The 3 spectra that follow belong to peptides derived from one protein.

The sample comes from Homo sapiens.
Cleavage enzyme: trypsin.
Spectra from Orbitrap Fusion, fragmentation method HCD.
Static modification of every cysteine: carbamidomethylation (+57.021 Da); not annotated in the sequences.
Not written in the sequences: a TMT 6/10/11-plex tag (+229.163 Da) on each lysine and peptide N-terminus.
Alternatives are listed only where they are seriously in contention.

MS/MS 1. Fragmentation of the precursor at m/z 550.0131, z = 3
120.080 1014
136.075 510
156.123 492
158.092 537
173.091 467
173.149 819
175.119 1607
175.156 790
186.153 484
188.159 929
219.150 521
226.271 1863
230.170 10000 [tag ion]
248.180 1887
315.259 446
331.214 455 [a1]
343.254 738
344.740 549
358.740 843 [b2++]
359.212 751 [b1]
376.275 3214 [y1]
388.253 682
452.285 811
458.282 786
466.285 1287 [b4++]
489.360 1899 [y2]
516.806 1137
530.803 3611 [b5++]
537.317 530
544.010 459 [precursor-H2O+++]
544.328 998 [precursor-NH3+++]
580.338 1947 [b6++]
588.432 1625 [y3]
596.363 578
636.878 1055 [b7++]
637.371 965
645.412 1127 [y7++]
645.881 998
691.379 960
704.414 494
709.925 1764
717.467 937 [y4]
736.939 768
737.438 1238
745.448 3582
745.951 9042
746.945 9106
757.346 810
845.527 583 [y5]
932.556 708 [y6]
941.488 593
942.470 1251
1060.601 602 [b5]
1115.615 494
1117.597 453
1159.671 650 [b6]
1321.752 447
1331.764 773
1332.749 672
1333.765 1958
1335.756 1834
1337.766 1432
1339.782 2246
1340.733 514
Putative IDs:
  EKSQEVLK [confident, 99%]

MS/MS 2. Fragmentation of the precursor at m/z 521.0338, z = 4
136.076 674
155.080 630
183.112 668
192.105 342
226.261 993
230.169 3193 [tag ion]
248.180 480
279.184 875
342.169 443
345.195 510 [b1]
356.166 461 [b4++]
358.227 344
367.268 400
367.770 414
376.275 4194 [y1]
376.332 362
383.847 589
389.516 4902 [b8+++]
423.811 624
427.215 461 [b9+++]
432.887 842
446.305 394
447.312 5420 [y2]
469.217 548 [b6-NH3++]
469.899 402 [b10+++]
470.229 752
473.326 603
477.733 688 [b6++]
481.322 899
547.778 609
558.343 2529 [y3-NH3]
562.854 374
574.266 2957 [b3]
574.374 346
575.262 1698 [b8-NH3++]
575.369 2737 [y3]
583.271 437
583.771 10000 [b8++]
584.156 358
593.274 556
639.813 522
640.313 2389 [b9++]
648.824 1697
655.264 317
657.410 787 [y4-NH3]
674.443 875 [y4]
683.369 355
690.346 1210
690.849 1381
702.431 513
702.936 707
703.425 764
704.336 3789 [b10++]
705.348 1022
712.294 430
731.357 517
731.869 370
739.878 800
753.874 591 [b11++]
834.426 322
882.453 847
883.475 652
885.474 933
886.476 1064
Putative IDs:
  DNDHSRPDIQVQAK [confident, 99%]

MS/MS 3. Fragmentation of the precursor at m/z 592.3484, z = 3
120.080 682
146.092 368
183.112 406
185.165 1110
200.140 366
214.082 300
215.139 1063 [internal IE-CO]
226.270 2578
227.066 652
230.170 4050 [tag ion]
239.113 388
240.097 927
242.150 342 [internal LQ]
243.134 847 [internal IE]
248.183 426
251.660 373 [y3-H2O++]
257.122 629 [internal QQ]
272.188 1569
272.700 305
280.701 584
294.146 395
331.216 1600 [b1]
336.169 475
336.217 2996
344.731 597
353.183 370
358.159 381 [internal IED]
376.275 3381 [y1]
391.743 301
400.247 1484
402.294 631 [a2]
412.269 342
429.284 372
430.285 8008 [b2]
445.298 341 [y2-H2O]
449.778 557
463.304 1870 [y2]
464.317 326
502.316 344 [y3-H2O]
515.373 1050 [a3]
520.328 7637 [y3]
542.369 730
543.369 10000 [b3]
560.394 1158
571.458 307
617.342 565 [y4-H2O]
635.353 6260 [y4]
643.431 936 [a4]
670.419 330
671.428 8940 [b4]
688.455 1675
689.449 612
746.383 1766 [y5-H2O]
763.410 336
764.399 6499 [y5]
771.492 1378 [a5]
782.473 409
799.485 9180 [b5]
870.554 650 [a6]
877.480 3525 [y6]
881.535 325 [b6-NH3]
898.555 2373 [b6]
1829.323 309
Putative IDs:
  TVLQQVIEDGSK [confident, 99%]

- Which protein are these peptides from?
  Probable arginine--tRNA ligase, mitochondrial (RARS2, Q5T160).

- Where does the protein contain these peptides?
  DNDHSRPDIQVQAK (53-66), TVLQQVIEDGSK (100-111), EKSQEVLK (274-281).

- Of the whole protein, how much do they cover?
  Residue count: 34 covered of 578 total (6%).